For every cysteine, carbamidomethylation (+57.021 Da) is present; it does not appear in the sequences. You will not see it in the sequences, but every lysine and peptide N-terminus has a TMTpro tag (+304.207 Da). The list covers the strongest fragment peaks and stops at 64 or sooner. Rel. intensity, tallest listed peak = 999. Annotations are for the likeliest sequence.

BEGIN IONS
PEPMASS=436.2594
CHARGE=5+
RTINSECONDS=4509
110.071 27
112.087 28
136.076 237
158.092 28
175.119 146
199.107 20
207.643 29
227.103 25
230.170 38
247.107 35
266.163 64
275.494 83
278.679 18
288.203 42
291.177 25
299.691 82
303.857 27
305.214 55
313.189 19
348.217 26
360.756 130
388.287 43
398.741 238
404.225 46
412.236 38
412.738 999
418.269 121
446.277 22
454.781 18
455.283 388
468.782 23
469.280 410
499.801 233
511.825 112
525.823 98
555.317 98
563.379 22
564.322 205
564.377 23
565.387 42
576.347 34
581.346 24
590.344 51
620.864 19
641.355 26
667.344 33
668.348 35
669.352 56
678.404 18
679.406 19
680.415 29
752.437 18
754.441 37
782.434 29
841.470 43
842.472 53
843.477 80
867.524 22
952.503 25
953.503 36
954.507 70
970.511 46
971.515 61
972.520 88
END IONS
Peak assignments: y1+ +R at 175.119, y2+ +L at 288.203, y3++ +K at 360.756, y4++ +D at 418.269, y5++ +Y at 499.801, y6++ +E at 564.322, y7++ +I at 620.864, b2++ +HR at 299.691, b3++ +P at 348.217, b4++ +E at 412.738, b4+++ at 275.494, b5++ +L at 469.280, b5+++ at 313.189, b6++ +I at 525.823, b7++ +E at 590.344, y1-NH3+ at 158.092, y6-H2O++ at 555.317, b2-NH3+ at 581.346, b2-NH3++ at 291.177, b3-NH3+ at 678.404, b4-NH3++ at 404.225, internal PE-CO at 199.107, internal PE at 227.103, H immonium at 110.071, R-NH3 immonium at 112.087, Y immonium at 136.076, intact tag at 305.214
Potential peptides:
1) HRPELIEYDKLR (99%)
Molecular formula: C86[13C]14H163N23[15N]4O26
Source protein: Alpha-actinin-4 (ACTN4, O43707)
Neutral mass: 2176.261 Da

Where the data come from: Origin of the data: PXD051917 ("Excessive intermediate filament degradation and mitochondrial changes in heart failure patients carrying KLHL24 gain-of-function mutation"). The sample was prepared from Homo sapiens. Cardiomyocytes were lysed in SDS, reduced, alkylated, digested with trypsin, labelled with TMTpro, pooled and split into 20 high-pH fractions. FFPE heart tissue was digested label-free. Both were run on nanoLC C18 with Orbitrap Exploris 480 DDA. Digested with trypsin. Spectra from Orbitrap Exploris 480, fragmentation method HCD.